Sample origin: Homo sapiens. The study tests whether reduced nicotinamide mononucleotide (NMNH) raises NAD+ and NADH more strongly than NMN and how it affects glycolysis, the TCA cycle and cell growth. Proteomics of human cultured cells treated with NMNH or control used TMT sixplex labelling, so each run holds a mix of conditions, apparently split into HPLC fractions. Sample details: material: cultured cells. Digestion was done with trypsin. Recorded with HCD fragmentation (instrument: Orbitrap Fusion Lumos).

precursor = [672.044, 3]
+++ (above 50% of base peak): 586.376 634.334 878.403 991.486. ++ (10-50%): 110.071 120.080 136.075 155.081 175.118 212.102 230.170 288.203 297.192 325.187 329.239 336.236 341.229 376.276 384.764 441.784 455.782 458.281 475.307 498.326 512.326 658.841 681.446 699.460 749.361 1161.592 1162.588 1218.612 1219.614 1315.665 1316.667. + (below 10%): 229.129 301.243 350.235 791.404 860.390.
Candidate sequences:
1. VEK[TMT6plex]IPGGIIEDSC[Carbamidomethyl]VLR: 99%
Molecular formula: C85[13C]4H153N22[15N]O27S | Calculated monoisotopic mass: 2013.1132 Da | Explained intensity: 73% | Cleavages seen: 11 of 15 | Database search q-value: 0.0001 | Taxon: Homo sapiens | Neutral mass: 2013.110 Da | Order not shown by the fragments: V1-K3, S12-V14
Annotated peaks:
y1	175.12
y2	288.20
y5	634.33
y6	749.36
y7	878.40
y8	991.49
y10	1161.59
y11	1218.61
y12	1315.67
b3	586.38
b4	699.46
b4(2+)	350.24
b7(2+)	455.78
b8(2+)	512.33
y7-H2O	860.39
b4-H2O	681.45
b4-H2O(2+)	341.23
int(PG)	155.08
int(PGG)	212.10
int(IPGG)	325.19
cleaved tag	230.17
y10 isotope	1162.59
y11 isotope	1219.61
y12 isotope	1316.67